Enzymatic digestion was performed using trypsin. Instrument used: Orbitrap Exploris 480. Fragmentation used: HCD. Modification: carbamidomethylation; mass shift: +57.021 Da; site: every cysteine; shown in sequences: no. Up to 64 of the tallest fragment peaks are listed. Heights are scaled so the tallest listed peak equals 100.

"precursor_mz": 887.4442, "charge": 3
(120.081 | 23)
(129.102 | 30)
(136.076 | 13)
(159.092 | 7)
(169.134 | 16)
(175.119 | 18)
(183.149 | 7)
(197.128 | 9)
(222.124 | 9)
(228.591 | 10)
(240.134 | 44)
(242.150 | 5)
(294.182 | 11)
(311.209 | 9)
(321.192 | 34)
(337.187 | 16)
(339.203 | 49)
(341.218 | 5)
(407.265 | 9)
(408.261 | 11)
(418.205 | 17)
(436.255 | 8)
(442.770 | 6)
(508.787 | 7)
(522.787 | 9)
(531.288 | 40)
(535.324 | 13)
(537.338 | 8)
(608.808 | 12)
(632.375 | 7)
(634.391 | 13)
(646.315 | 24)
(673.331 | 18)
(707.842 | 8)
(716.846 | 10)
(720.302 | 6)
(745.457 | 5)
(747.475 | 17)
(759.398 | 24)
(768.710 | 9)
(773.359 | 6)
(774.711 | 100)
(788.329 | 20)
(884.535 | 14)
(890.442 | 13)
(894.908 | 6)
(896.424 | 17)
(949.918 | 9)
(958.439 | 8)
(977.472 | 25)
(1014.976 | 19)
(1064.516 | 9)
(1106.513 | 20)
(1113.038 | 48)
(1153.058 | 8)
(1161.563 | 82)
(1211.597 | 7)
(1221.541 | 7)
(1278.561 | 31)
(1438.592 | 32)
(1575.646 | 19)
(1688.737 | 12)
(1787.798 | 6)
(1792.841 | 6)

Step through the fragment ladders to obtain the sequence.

The uncharged mass of the precursor at m/z 887.4442 (3+) is 2659.311 Da.

y fragments, read from the C-terminus, starting with one water and one proton (19.018):
y1 175.119: +156.101 = R
y ion 418.205: +243.086 = a gap (could be D + Q, or E + N, or G + W, in either order)
y ion 531.288: +113.083 = L/I
y ion 646.315: +115.027 = D
y ion 759.398: +113.083 = L/I
y ion 890.442: +131.044 = M
y ion 977.472: +87.030 = S
y ion 1106.513: +129.041 = E
y ion 1221.541: +115.028 = D
y ion 1278.561: +57.020 = G
y ion 1438.592: +160.031 = C(+57.02)
y ion 1575.646: +137.054 = H
y ion 1688.737: +113.091 = L/I
y ion 1787.798: +99.061 = V
The last y ion falls 872.52 short of MH+, which corresponds to an unassigned stretch

b series (read from the N-terminus; start 1.007, a proton):
b ion 240.134: +239.127 = an unassigned stretch
b ion 339.203: +99.069 = V
b ion 436.255: +97.052 = P
b ion 632.375: +196.120 = a gap (could be P + V, in either order)
b ion 745.457: +113.082 = L/I

From b 745.457, y 1787.798 and the neutral mass: 128.07 = Q

From these steps alone: [gap 239.127]VP[gap 196.120]LQVLHCGDESMLDL[gap 243.086]R. L is written for L/I.

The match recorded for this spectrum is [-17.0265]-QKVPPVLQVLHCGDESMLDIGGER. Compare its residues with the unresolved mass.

The gap of 239.127 is [-17.0265]-QK, calculated 239.127.
The gap of 196.120 is PV, calculated 196.121.
The gap of 243.086 is GGE, calculated 243.086.
Whole peptide: calculated 2659.310 Da, measured 2659.311.

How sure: 0.99
Fragment matches: {"169.134": "internal VP-CO", "175.119": "y1", "197.128": "internal VP", "222.124": "b2-H2O", "240.134": "b2", "242.150": "internal LQ", "294.182": "internal VPP", "311.209": "a3", "321.192": "b3-H2O", "339.203": "b3", "341.218": "internal VLQ", "407.265": "internal PPVL", "408.261": "a4", "418.205": "y4", "436.255": "b4", "531.288": "y5", "535.324": "internal PPVLQ", "537.338": "internal PVLQV", "632.375": "b6", "634.391": "internal PPVLQV", "646.315": "y6", "745.457": "b7", "759.398": "y7", "774.711": "y21^3", "788.329": "y14^2", "890.442": "y8", "949.918": "y17-NH3^2", "958.439": "y17^2", "977.472": "y9", "1014.976": "y18^2", "1064.516": "y19^2", "1106.513": "y10", "1113.038": "y20^2", "1153.058": "y21-NH3^2", "1161.563": "y21^2", "1221.541": "y11", "1278.561": "y12", "1438.592": "y13", "1575.646": "y14", "1688.737": "y15", "1787.798": "y16"}